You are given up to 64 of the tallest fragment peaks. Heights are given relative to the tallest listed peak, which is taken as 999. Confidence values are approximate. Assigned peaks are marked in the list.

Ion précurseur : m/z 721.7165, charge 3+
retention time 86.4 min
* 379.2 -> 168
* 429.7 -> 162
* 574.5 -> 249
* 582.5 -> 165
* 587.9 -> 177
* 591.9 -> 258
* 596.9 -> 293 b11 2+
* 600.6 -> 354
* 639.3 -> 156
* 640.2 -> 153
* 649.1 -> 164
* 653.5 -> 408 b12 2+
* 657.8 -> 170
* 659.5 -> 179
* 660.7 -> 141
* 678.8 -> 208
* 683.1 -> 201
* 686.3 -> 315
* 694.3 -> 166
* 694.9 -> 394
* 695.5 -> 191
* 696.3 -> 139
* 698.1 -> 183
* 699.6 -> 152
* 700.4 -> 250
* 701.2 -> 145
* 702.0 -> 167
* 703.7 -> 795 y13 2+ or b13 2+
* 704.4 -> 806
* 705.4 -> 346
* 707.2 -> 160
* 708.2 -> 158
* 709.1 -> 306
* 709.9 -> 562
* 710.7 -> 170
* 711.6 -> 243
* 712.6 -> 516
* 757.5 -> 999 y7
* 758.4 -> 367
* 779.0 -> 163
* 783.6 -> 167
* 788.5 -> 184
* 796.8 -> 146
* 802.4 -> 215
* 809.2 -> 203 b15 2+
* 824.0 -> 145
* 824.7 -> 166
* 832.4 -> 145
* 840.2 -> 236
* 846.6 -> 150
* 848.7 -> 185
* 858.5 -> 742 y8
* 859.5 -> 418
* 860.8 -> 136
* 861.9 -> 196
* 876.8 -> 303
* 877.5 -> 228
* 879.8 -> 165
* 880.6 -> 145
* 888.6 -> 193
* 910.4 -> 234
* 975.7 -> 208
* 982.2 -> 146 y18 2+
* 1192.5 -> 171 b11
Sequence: EAWDAGKFASEITPITISVK
Assignment confidence: 90%
Molecular formula: C99H155N23O31; Precursor error: +0.8 ppm; Matched intensity: 23%; Backbone bonds with an ion: 5 of 19; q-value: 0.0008; Protein match: Acetyl-CoA acetyltransferase, mitochondrial (Acat1, Q8QZT1); Protein's organism: Mus musculus; Order taken from the database: E1-A2, W3-E11, P14-I15, T16-K20

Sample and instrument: Origin (species): Mus musculus. Proteins were cut into peptides with trypsin. Data were collected with CID fragmentation on LTQ Orbitrap Elite. Fragment tolerance: 0.5 m/z.